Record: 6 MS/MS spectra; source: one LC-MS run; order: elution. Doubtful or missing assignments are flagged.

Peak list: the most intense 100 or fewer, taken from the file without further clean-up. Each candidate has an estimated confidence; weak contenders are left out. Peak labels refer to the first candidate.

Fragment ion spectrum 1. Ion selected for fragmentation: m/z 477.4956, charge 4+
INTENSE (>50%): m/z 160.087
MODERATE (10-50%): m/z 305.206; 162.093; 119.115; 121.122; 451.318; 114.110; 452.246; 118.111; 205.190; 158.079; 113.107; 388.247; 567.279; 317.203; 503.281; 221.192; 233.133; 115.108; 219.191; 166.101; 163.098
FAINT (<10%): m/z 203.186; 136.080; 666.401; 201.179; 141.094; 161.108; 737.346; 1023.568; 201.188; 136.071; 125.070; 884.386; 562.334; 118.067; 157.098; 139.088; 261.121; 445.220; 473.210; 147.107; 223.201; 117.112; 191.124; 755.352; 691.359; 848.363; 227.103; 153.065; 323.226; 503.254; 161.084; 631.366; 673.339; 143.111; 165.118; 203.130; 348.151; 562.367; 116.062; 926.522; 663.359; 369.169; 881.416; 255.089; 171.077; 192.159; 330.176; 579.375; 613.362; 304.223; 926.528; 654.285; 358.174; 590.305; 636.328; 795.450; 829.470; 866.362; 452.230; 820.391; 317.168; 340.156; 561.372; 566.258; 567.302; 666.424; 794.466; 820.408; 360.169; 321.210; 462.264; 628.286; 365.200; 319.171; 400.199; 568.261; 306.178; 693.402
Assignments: 451.318 (y1 +K(itraq8)); 579.375 (y2 +Q); 666.401 (y3 +S); 829.470 (y4 +Y); 926.528 (y5 +P); 1023.568 (y6 +P); 452.246 (b1 +(itraq8)-M(ox)); 567.279 (b2 +D); 755.352 (b4 +ST); 884.386 (b5 +E); 503.281 (y6-H2O^2); 590.305 (b3-CH4SO); 691.359 (b4-CH4SO); 737.346 (b4-H2O); 820.391 (b5-CH4SO); 636.328 (precursor^3); 113.107 (reporter ion); 114.110 (reporter ion); 115.108 (reporter ion); 117.112 (reporter ion); 118.111 (reporter ion); 119.115 (reporter ion); 121.122 (reporter ion)
Interpretation: (itraq8)-M(ox)DSTEPPYSQK(itraq8), probability 99%
Matched intensity: 30%
Source protein: Elongation factor 1-alpha 1 (Eef1a1, P10126)

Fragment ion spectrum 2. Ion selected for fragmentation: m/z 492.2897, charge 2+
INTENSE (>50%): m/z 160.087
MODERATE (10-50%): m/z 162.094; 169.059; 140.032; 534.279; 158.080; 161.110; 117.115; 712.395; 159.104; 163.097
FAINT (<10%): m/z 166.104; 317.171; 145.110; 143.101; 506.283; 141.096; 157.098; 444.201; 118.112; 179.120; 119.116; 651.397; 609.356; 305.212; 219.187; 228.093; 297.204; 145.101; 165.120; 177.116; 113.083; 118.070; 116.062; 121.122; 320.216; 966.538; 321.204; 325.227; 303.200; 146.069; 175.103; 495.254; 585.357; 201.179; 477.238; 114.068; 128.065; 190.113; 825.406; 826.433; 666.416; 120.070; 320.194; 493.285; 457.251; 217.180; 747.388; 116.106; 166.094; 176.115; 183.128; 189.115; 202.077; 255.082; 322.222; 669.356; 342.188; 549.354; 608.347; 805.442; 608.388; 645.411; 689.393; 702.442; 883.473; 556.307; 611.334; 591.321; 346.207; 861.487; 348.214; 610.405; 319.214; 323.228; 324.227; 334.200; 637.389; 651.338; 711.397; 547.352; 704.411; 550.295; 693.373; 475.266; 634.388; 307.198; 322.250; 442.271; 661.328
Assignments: nothing assigned
Interpretation: no reliable match

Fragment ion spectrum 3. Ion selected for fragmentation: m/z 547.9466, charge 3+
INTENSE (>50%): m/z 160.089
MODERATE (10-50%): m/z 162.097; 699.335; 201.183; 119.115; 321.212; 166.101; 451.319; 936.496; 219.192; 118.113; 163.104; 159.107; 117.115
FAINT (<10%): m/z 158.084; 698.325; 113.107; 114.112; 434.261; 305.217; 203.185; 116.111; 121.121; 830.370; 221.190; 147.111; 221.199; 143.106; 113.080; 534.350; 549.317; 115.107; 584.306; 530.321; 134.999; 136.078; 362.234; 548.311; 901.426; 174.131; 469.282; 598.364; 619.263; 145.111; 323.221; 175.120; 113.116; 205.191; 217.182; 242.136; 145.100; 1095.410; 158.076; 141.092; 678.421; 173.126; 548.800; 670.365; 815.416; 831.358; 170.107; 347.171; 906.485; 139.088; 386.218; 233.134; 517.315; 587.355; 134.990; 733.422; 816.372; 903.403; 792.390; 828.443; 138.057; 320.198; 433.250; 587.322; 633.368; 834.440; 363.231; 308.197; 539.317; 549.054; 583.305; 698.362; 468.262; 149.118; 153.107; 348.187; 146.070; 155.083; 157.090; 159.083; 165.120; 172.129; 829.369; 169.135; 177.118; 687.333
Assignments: nothing assigned
Interpretation: none found

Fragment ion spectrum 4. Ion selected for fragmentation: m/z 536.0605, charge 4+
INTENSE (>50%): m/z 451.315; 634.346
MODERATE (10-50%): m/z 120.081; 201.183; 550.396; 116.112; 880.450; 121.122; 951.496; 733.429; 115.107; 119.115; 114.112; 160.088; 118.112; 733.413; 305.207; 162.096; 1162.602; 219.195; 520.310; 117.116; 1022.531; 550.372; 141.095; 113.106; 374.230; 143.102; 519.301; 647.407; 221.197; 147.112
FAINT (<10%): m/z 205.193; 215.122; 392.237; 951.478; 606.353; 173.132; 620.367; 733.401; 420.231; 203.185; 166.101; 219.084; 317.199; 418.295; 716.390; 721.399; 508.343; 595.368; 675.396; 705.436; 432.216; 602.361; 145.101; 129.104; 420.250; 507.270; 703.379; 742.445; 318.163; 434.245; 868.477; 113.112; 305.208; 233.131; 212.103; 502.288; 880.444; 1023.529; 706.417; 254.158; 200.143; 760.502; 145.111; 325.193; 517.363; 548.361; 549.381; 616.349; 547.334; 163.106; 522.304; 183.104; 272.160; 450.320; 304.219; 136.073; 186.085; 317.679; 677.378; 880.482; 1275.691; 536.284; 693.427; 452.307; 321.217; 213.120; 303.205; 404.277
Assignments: 451.315 (y1 +K(itraq8)); 550.396 (y2 +V); 520.310 (b2 +(itraq8)-SQ); 634.346 (b3 +N); 733.413 (b4 +V); 880.450 (b5 +M(ox)); 951.496 (b6 +A); 1022.531 (b7 +A); 760.502 (y4-NH3); 502.288 (b2-H2O); 716.390 (b4-NH3); 1162.602 (b9-H2O); 1275.691 (b10-H2O); 606.353 (a3); 272.160 (internal ASI); 113.106 (reporter ion); 113.112 (reporter ion); 114.112 (reporter ion); 115.107 (reporter ion); 116.112 (reporter ion); 117.116 (reporter ion); 118.112 (reporter ion); 119.115 (reporter ion); 121.122 (reporter ion); 1023.529 (b7 13C)
Interpretation: (itraq8)-SQNVM(ox)AAASIANIVK(itraq8), probability 99%
Matched intensity: 45%
Source protein: T-complex protein 1 subunit alpha (Tcp1, P11983)

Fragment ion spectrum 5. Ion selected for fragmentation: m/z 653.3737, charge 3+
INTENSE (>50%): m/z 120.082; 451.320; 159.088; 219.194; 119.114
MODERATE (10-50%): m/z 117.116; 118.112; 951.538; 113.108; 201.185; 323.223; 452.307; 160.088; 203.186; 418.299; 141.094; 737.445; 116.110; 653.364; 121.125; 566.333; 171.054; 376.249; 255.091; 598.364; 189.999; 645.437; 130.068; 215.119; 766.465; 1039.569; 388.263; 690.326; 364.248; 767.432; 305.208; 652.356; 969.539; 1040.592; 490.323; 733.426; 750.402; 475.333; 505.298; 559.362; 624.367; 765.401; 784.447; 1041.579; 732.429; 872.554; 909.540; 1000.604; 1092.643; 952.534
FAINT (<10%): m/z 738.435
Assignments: nothing assigned
Interpretation: no reliable match

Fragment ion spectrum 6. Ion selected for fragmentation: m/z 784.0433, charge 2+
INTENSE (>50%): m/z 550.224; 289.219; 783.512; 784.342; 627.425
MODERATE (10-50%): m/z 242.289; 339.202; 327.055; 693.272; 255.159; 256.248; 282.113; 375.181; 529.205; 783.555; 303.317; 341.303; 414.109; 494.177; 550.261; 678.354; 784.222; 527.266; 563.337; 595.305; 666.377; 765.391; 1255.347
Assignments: nothing assigned
Interpretation: no reliable match

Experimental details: Species: Mus musculus. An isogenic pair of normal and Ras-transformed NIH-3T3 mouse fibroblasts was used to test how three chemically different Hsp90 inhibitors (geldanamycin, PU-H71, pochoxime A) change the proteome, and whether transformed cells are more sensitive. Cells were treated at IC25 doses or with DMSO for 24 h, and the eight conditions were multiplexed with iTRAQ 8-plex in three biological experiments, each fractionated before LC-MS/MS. Experimental condition: material: cultured fibroblast cells; time: 24 h treatment; medium: DMEM with 10% fetal bovine serum; mixed in run: normal NIH-3T3 and Ras-transformed NIH-3T3 cells treated with vehicle (DMSO), geldanamycin, PU-H71 or pochoxime A. Digestion protease: trypsin. Instrument for these spectra: TripleTOF 5600.